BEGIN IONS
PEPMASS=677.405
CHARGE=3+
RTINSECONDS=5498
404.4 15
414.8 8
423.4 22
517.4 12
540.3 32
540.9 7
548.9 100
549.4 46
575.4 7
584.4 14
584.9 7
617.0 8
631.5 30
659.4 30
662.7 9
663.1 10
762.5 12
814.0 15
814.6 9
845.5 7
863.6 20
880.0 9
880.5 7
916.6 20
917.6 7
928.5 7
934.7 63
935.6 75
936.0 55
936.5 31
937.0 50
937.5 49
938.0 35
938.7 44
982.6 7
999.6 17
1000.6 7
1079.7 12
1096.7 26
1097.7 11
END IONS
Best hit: [+304.2071]-VLNMTAPPTLLFRPR, good, 90%
Monoisotopic mass: 2029.1831 Da
Intensity explained: 44%
Bond coverage: 10 of 14
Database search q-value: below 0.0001
Protein's organism: Streptomyces formicae
Precursor neutral mass: 2029.193 Da
What each peak is: {"y4": 575.4, "y8": 999.6, "y9": 1096.7, "y9^2+": 548.9, "y10^2+": 584.4, "y14^2+": 814.0, "b1": 404.4, "b2": 517.4, "b3": 631.5, "b4": 762.5, "b5": 863.6, "b6": 934.7, "b13^2+": 880.0, "b14^2+": 928.5, "y8-17": 982.6, "y9-17": 1079.7, "b5-18": 845.5, "b6-18": 916.6, "b10-18^2+": 663.1, "y8 M+1": 1000.6, "y9 M+1": 1097.7}

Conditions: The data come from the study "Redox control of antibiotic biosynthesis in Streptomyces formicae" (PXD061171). This one is from Streptomyces formicae. Recorded for this sample: material: whole-cell biomass; medium: SFM agar; time: 5 days growth. Proteins were proteolysed with trypsin. MS/MS on Orbitrap Eclipse, fragmentation by CID. Low-resolution MS/MS; allow 0.5 m/z on fragment masses.